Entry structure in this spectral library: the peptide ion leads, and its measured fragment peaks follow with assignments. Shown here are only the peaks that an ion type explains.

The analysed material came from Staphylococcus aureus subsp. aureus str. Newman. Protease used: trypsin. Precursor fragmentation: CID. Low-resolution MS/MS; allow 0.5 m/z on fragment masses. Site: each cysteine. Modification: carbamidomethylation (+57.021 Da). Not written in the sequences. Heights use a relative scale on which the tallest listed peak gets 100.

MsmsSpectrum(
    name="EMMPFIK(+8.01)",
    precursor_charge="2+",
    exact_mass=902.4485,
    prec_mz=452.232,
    mz=[155.2, 243.1, 268.3, 374.2, 415.3, 443.2, 512.4, 643.5, 731.4],
    relInt=[3.0, 3.9, 3.0, 57.8, 6.5, 66.8, 100.0, 9.1, 12.1],
    assignment=["y1", "b2-18", "y2", "b3-18", "y3", "parent-18(2+)", "y4", "y5", "b6-18"]
)
Probability correct: 0.98

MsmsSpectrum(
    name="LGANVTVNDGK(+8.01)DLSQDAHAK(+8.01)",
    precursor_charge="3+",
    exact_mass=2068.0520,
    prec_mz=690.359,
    mz=[438.3, 455.3, 593.4, 639.4, 650.8, 655.4, 708.0, 741.5, 757.6, 764.4, 808.1, 857.4, 914.4, 950.3, 978.7],
    relInt=[3.3, 5.8, 5.6, 9.0, 4.3, 3.5, 9.1, 16.8, 15.8, 7.2, 100.0, 15.2, 20.2, 8.6, 14.7],
    assignment=["b5-17", "b5", "y11(2+)", "b19(3+)", "y12(2+)", "b7", "y13(2+)", "a8", "y14(2+)", "y7", "y15(2+)", "y16(2+)", "y17(2+)", "y18(2+)", "y19(2+)"]
)
Probability correct: 0.99

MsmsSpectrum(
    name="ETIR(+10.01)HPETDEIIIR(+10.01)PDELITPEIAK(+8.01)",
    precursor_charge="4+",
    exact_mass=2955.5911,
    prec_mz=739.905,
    mz=[437.3, 545.4, 565.4, 610.0, 629.4, 647.4, 648.4, 666.5, 757.1, 779.5, 813.7, 870.2, 934.8, 1021.7, 1033.4, 1042.8, 1089.5, 1107.3, 1146.5, 1196.8],
    relInt=[18.8, 16.7, 20.2, 51.5, 23.4, 53.5, 16.5, 40.2, 38.6, 8.9, 88.2, 50.4, 47.2, 12.9, 27.8, 100.0, 24.9, 12.4, 13.6, 14.2],
    assignment=["b7(2+)", "b9(2+)", "y5", "b10(2+)", "b5-18", "b5", "b5+i", "y6", "y13(2+)", "y7 or b13(2+)", "y14(2+)", "y15(2+)", "y16(2+)", "y9", "b17(2+)", "y18(2+)", "b9 or b18(2+)", "y19(2+)", "b19(2+)", "b20(2+)"]
)
Probability correct: 0.99

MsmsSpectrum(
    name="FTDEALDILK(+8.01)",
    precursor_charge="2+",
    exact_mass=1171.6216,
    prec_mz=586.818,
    mz=[221.1, 249.1, 268.2, 346.2, 364.1, 381.3, 465.3, 475.2, 493.2, 496.4, 513.4, 546.4, 564.4, 577.8, 609.5, 659.4, 677.4, 680.5, 809.6, 905.6, 924.6, 1018.7, 1025.6],
    relInt=[9.9, 14.3, 3.4, 3.7, 3.0, 3.4, 2.7, 2.7, 7.1, 15.5, 3.6, 4.3, 8.4, 52.3, 20.0, 3.5, 6.7, 26.6, 14.9, 5.3, 100.0, 5.7, 12.5],
    assignment=["a2", "b2", "y2", "b3-18", "b3", "y3", "a4", "b4-18", "b4", "y4", "y9(2+)", "b5-18", "b5", "parent-18(2+)", "y5", "b6-18", "b6", "y6", "y7", "b8", "y8", "b9", "y9"]
)
Probability correct: 0.99

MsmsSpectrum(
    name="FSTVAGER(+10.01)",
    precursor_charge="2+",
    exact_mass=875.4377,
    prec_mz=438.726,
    mz=[185.1, 207.1, 235.0, 318.1, 371.2, 407.2, 417.1, 424.2, 429.6, 442.2, 488.2, 506.3, 541.3, 642.4, 729.5],
    relInt=[6.0, 17.5, 22.7, 16.4, 43.1, 7.7, 29.5, 7.0, 100.0, 9.0, 11.9, 14.6, 30.3, 72.6, 10.6],
    assignment=["y1", "a2", "b2", "b3-18", "y3", "a4", "b4-18", "y4-18", "parent-18(2+)", "y4", "b5-18", "b5", "y5", "y6", "y7"]
)
Probability correct: 0.99